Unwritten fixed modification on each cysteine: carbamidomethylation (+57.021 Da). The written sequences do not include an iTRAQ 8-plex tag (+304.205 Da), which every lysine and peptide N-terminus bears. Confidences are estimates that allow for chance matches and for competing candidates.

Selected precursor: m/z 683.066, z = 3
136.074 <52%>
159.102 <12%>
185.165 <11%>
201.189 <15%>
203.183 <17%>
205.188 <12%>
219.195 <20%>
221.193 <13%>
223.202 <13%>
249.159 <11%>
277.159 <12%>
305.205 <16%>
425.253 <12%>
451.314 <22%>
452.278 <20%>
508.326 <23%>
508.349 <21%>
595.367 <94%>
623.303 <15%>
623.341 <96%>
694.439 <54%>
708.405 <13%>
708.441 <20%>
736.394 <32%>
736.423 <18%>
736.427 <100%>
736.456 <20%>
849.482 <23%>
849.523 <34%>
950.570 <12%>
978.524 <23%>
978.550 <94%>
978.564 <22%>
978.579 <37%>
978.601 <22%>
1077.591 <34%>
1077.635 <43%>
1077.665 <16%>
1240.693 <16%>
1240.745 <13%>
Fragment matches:
y1 +K	451.314
y2 +G	508.349
y3 +S	595.367
y4 +V	694.439
b1 +F	452.278
b3 +GN	623.341
b4 +L	736.427
b5 +I	849.523
b6 +E	978.550
b7 +V	1077.635
b8 +Y	1240.693
imm(Y)	136.074
Candidate: FGNLIEVYLVSGK [almost certain]
Modifications: only the fixed ones
Molecular formula: C82[13C]14H155N21[15N]2O25
Theoretical neutral mass: 2046.1975 Da
Backbone bonds with an ion: 11 of 12
Precursor neutral mass: 2046.176 Da

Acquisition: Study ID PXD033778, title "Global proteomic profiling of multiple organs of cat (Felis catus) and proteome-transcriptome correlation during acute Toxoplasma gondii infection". Sample species: Felis catus. Sample details: time: 7 days post-infection. Digestion protease: trypsin. The spectra were recorded on TripleTOF 5600.